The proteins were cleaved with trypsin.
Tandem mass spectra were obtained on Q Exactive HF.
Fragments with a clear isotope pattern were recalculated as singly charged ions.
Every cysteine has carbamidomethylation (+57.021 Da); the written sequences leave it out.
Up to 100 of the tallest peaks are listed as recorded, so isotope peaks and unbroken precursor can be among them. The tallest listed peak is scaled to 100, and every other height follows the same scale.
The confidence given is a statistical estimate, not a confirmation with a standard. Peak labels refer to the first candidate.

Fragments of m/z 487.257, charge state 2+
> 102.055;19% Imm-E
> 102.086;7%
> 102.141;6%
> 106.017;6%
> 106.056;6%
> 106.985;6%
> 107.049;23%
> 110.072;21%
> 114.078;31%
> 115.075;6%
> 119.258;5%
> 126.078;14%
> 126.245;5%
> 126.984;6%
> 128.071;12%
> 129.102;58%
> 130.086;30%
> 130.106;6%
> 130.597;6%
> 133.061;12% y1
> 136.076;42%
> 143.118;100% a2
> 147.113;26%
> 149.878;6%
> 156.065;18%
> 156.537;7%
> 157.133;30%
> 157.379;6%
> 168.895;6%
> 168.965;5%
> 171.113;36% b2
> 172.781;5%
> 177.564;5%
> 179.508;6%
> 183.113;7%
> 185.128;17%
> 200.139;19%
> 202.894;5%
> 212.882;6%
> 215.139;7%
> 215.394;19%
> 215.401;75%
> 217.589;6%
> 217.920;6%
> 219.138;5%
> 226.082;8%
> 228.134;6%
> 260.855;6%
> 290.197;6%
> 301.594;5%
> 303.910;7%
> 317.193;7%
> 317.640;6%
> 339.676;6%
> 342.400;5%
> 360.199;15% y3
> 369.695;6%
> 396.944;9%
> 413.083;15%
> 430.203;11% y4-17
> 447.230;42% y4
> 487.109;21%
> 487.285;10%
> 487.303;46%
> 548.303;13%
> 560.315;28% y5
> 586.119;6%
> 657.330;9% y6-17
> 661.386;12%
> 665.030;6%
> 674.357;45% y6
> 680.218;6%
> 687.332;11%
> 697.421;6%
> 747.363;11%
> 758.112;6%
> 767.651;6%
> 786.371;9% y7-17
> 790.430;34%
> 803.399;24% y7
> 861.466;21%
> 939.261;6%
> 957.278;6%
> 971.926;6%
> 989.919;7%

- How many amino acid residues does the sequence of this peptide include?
  It has 9 residues.

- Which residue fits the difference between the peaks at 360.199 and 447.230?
  A difference of 87.031 is observed; it matches serine (S), residue mass 87.032.

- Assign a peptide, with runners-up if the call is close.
  GLENLSARN
P(correct): 99%

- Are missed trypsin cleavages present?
  1 skipped, after R8.

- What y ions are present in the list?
  y1, y3, y4, y5, y6 and y7.